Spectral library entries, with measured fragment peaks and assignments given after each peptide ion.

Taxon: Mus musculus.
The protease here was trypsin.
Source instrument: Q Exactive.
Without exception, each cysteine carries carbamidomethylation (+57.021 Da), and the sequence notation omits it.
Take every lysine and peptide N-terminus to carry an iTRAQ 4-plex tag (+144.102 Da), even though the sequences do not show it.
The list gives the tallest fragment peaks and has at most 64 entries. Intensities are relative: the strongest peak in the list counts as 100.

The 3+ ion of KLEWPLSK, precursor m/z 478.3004
* 110.071/12
* 120.081/24
* 130.065/8
* 136.076/39
* 145.108/48 cleaved tag
* 145.114/5
* 157.133/4
* 158.092/6
* 159.092/20 imm(W)
* 170.060/10
* 171.113/4
* 175.119/22
* 183.149/7
* 190.069/6
* 195.159/4
* 209.155/5 b1++
* 215.114/5
* 228.182/7
* 249.160/5
* 264.182/18
* 265.699/5 b2++
* 277.154/4
* 289.213/5
* 291.215/67 y1
* 292.178/60
* 294.695/4 y4++
* 301.200/5
* 316.223/9
* 317.195/6
* 330.220/26 b3++
* 349.199/5
* 351.215/15
* 361.199/85
* 363.181/21
* 378.248/38 y2
* 379.210/100
* 388.268/12
* 395.204/6
* 400.266/5
* 401.266/5
* 404.299/12
* 409.262/10
* 420.273/13
* 423.259/8 b4++
* 432.272/27
* 448.267/9
* 450.283/68
* 452.263/5
* 460.267/30
* 480.260/9
* 491.331/19 y3
* 498.246/5
* 526.245/10
* 540.327/4
* 588.384/26 y4
* 594.301/32
* 639.397/4
* 659.434/10 b3
* 699.427/4
* 714.431/7
* 757.364/4
* 810.438/7
* 812.505/4
* 813.502/6
Match confidence: 99%

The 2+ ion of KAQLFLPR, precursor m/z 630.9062
* 110.071/17
* 120.081/6 imm(F)
* 136.076/12
* 145.109/22 cleaved tag
* 158.092/9 y1-NH3
* 163.118/6
* 175.119/39 y1
* 212.139/4
* 246.156/12
* 255.145/26 y2-NH3
* 272.172/18 y2
* 273.168/7
* 274.152/17
* 280.178/14
* 288.203/6
* 291.215/19
* 308.705/8
* 344.205/8
* 351.249/8
* 365.246/18 b4++
* 368.230/4 y3-NH3
* 373.221/7
* 385.256/6 y3
* 404.299/8
* 424.783/13
* 437.238/8
* 438.781/15 b5++
* 451.237/19
* 452.164/6
* 452.665/8
* 502.263/18
* 519.291/6
* 528.274/5
* 532.324/6 y4
* 594.301/8
* 609.299/20
* 616.403/15 b3
* 621.867/7
* 622.384/5
* 645.409/6 y5
* 680.336/14
* 701.492/7 a4
* 729.487/18 b4
* 732.455/7
* 773.468/10 y6
* 786.467/4
* 793.422/7
* 802.479/5
* 803.483/11
* 836.209/6
* 844.504/33 y7
* 845.523/14
* 848.561/8 a5
* 876.554/22 b5
* 894.472/7
* 916.564/7
* 986.600/5
* 987.601/19
* 989.638/9 b6
* 991.521/17
* 1098.633/7
* 1099.671/5
* 1115.660/34
* 1116.699/100
Match confidence: 99%

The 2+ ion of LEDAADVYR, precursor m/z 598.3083
* 102.055/6 imm(E)
* 110.071/20
* 112.087/4 imm(R-NH3)
* 133.043/9
* 136.076/23 imm(Y)
* 145.108/30 cleaved tag
* 158.092/9 y1-NH3
* 175.119/62 y1
* 199.071/6
* 216.182/5
* 233.128/8
* 244.177/9
* 246.157/5
* 258.194/5 b1
* 259.152/5
* 261.124/5
* 274.152/9
* 291.215/25
* 321.155/12 y2-NH3
* 338.182/4 y2
* 343.246/6
* 362.252/16
* 372.236/16
* 375.707/4
* 389.703/4
* 417.223/5
* 418.208/10
* 430.278/4
* 435.234/100
* 437.215/6
* 437.250/18 y3
* 485.320/16
* 490.314/4
* 502.264/11 b3
* 505.257/5
* 523.266/13
* 566.258/17
* 568.322/7
* 573.299/4 b4
* 573.784/4
* 589.827/10
* 629.389/6
* 637.295/19
* 646.416/12
* 683.299/9
* 689.458/25
* 694.356/15 y6
* 720.332/25
* 738.343/10
* 740.273/8
* 744.416/15
* 759.366/13 b6
* 761.443/55
* 809.379/7 y7
* 812.342/5
* 892.466/4
* 903.336/4
* 935.473/8
* 938.420/12 y8
* 991.538/4
* 993.565/8
* 1034.546/8
* 1050.396/6
* 1051.503/23
Match confidence: 99%

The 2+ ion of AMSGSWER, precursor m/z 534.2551
* 101.071/5
* 110.071/17
* 112.087/5 imm(R-NH3)
* 120.081/9
* 130.065/6
* 130.127/8
* 133.043/8
* 136.076/15
* 145.109/65 cleaved tag
* 158.092/14 y1-NH3
* 159.092/28 imm(W)
* 163.118/9
* 175.119/70 y1
* 188.150/15 a1
* 216.146/20 b1
* 228.183/6
* 244.177/4
* 258.193/4
* 264.183/10
* 269.125/6
* 272.172/4
* 287.135/7 y2-NH3
* 291.215/46
* 292.178/51
* 301.199/5
* 304.162/4 y2
* 314.174/5
* 327.146/4
* 335.746/5
* 344.172/12
* 347.189/5 b2
* 348.236/12
* 364.718/7
* 377.267/5
* 388.195/16
* 404.301/15
* 405.262/24
* 429.257/4
* 454.280/5
* 456.188/5
* 457.253/5
* 459.270/7
* 473.218/6 y3-NH3
* 487.263/13
* 491.242/8 b4
* 506.311/16
* 516.308/6
* 517.293/18
* 556.286/4
* 560.263/14 b5-H2O
* 566.317/7
* 577.273/4 y4
* 578.273/16 b5
* 634.294/13 y5
* 721.327/28 y6
* 736.352/4
* 822.421/7
* 823.424/13
* 852.368/44 y7
* 893.394/4 b7
* 905.384/5
* 921.484/5
* 922.492/27
* 923.404/100
Match confidence: 99%